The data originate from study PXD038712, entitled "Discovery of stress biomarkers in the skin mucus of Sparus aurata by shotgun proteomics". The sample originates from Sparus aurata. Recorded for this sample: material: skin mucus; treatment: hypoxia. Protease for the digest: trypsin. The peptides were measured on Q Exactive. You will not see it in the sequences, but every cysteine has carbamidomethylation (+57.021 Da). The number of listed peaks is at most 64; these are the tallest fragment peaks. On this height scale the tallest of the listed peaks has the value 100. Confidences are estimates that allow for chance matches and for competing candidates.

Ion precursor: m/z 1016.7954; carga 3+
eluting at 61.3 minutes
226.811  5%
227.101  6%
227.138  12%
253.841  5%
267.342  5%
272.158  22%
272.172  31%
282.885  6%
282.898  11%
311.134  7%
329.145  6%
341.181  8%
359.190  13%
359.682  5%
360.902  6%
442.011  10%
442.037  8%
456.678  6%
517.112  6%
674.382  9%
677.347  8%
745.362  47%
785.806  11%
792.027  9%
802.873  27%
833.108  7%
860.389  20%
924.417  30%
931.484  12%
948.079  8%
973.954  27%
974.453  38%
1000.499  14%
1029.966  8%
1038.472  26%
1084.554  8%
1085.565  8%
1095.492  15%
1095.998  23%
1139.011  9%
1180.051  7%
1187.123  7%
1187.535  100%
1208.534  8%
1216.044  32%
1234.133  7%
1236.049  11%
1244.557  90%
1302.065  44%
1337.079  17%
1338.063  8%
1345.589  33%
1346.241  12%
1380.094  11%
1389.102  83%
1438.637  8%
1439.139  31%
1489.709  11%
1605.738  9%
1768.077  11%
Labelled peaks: {"272.158": "b3+", "341.181": "b4-H2O+", "359.190": "b4+", "674.382": "y6+", "745.362": "y13++", "802.873": "y14++", "860.389": "y15++", "924.417": "y16++", "973.954": "y17++", "974.453": "y17++ isotope", "1029.966": "y18-NH3++", "1038.472": "y18++", "1095.492": "y19++", "1095.998": "y19++ isotope", "1139.011": "y20++", "1187.535": "y21++", "1216.044": "y22++", "1236.049": "y23-NH3++", "1244.557": "y23++", "1302.065": "y24++", "1337.079": "y25-NH3++", "1345.589": "y25++", "1380.094": "y26-H2O++", "1389.102": "y26++", "1438.637": "y27++", "1489.709": "y13+"}
What it could be:
1. TAVSSDGGPSNEVQDDGRSQEEEGSLLER (confidence 99%)
Monoisotopic mass: 3047.3552 Da
Precursor mass error: +3.0 ppm
Species: Sparus aurata
Neutral mass: 3047.364 Da
Order not fixed by the main ion series: T1-A2, G17-E23, G24-R29